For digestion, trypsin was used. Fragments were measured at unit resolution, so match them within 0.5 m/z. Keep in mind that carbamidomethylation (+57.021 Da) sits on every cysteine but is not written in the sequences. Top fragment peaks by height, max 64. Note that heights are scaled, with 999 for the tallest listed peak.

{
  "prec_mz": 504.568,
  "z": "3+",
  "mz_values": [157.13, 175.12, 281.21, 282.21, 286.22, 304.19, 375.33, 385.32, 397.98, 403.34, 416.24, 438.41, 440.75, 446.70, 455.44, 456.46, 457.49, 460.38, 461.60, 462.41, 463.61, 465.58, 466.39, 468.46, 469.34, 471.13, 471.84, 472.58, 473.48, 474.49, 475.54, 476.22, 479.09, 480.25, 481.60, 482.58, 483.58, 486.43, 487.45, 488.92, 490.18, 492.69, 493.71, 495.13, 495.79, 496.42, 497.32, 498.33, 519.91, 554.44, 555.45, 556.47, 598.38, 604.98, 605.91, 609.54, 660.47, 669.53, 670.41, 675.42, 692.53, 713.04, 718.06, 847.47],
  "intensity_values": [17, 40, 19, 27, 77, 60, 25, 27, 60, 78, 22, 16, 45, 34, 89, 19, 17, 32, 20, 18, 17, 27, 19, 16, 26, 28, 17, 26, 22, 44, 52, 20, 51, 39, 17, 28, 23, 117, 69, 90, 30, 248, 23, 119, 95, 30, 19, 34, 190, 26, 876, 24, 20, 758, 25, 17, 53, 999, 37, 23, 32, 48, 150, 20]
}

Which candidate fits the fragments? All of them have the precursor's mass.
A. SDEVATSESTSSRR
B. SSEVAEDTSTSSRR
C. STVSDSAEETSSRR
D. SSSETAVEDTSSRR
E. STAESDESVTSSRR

Candidate B: SSEVAEDTSTSSRR.

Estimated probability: 99%
Fragment matches:
mz,ion
669.53,y12(2+) or b13(2+)
555.45,y10(2+)
604.98,y11(2+)
519.91,y9(2+)
718.06,b7
495.13,b10-H2O(2+)
455.44,y8(2+)
403.34,b4
286.22,b3-H2O
304.19,b3
713.04,y13(2+)
385.32,b4-H2O
675.42,y6-H2O